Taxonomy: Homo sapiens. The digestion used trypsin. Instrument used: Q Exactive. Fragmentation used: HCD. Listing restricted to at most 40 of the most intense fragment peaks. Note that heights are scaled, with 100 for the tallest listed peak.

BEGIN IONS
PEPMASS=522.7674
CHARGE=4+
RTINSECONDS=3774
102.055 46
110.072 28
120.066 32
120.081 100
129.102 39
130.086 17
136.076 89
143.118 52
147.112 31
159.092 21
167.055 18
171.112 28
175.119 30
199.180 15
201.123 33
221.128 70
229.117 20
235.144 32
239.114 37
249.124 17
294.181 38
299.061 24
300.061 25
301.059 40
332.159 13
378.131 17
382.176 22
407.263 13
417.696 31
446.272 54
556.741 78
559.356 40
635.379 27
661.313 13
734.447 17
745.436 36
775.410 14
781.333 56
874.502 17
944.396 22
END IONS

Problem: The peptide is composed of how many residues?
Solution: It contains 18 residues.

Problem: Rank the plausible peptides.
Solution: THATTHNAYDLEVIDIFK
How sure: 99%

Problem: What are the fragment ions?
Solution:
- 120.081: imm F
- 136.076: imm Y
- 556.741: b10²⁺
- 102.055: imm E
- 129.102: y1-H2O
- 294.181: y2
- 239.114: b2
- 147.112: y1
- 417.696: b8²⁺
- 110.072: imm H
- 635.379: y5
- 382.176: b7²⁺
- 734.447: y6
- 130.086: y1-NH3
- 407.263: y3

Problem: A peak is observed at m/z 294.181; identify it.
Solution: The peak at m/z 294.181 comes from y2, that is, the last 2 residues (FK), charge 1+.

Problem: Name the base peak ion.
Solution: The signal at m/z 120.081 corresponds to imm F, namely the immonium ion of phenylalanine.